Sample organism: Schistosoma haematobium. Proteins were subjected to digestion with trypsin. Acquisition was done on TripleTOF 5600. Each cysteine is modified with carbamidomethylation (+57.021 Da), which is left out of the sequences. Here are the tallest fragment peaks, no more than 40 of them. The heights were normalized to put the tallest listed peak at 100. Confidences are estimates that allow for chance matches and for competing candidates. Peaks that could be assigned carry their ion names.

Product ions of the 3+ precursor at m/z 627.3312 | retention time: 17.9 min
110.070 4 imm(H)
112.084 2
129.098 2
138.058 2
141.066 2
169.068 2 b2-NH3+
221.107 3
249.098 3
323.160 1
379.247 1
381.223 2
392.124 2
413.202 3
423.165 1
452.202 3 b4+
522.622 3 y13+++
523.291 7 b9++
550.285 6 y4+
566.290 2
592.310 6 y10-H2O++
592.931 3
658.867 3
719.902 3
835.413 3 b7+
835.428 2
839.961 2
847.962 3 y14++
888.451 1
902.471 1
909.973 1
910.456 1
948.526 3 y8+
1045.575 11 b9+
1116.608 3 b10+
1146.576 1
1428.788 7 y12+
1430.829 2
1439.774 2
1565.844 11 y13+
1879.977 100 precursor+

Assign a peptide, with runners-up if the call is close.
1) ANEHLNRPLAVDNFNR: 99%